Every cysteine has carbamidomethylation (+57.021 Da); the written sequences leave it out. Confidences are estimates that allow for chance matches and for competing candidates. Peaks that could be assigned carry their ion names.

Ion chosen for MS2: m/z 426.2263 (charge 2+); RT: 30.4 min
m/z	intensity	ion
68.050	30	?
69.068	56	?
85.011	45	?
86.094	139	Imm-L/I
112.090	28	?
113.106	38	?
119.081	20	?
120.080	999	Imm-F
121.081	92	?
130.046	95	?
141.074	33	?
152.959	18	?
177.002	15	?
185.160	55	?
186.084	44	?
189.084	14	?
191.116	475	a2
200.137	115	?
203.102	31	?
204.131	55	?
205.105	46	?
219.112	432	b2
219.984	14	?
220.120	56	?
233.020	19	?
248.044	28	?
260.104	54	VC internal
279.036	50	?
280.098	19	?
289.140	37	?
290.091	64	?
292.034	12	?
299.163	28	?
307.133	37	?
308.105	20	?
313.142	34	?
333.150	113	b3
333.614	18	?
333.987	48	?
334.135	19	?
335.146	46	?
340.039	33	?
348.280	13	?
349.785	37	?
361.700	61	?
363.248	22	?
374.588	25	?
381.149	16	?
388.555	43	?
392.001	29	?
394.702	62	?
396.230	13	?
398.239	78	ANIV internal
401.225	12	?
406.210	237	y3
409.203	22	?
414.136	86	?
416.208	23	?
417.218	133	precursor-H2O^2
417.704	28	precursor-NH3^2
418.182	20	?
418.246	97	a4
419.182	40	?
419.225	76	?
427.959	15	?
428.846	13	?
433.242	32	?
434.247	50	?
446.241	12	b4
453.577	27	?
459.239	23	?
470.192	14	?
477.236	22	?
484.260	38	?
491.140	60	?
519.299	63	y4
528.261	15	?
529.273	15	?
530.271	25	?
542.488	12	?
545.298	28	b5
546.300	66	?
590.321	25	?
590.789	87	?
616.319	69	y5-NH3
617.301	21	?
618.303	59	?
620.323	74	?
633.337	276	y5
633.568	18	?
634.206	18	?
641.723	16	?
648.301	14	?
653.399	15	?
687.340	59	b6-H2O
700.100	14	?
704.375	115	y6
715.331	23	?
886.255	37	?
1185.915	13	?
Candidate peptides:
- FANIVCK (fairly high)
Modifications: only the fixed ones
Formula: C38H62N10O10S
Calculated monoisotopic mass: 850.4371 Da
Share of listed intensity explained: 54%
Bonds covered: 5 of 6
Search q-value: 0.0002
Measured neutral mass: 850.438 Da
Residues whose order the peaks leave open: C6-K7

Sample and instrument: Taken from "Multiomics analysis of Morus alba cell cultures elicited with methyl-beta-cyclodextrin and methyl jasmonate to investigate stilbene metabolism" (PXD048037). The sample was obtained from Morus alba. Digestion: trypsin. Instrument: 6550 iFunnel Q-TOF LC/MS; fragmentation: CID.